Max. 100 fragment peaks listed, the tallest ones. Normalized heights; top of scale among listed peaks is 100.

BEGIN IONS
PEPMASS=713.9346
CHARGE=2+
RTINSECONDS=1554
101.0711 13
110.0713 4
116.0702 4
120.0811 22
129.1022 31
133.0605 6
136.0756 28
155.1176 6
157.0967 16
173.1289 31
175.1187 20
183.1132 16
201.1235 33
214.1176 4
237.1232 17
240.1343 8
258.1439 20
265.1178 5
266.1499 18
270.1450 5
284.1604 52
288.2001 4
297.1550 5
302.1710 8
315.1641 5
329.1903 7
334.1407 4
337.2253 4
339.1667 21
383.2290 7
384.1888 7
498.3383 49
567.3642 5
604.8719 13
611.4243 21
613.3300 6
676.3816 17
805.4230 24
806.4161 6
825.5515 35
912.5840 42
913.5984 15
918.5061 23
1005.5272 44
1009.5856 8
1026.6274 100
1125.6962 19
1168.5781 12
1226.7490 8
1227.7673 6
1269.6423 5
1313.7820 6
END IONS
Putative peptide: ISTVNSLTLPILR (prob. 0.99)
Modifications: none
Molecular formula: C64H115N17O19
Theoretical neutral mass: 1425.8555 Da
Precursor mass error: -0.6 ppm
Bond coverage: 10 of 12
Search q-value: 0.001
Neutral mass: 1425.855 Da
Peak annotations:
- 173.1289: a2
- 175.1187: y1
- 183.1132: b2-H2O
- 201.1235: b2
- 214.1176: int(VN)
- 284.1604: b3-H2O
- 288.2001: y2
- 297.1550: int(TVN-H2O)
- 302.1710: b3
- 315.1641: int(TVN)
- 383.2290: b4-H2O
- 498.3383: y4
- 604.8719: y11-H2O++
- 611.4243: y5
- 825.5515: y7
- 912.5840: y8
- 1026.6274: y9
- 1125.6962: y10
- 1226.7490: y11
- 1313.7820: y12
Likely interfering peptide: GVTYSLESFLGPR/2 at m/z 713.37, with b2 157.0967, b3 258.1439, y3 329.1903, y7 805.4230, y8 918.5061, y11 1269.6423

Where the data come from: Proteolysis was carried out with trypsin. Acquired on Q Exactive HF with HCD.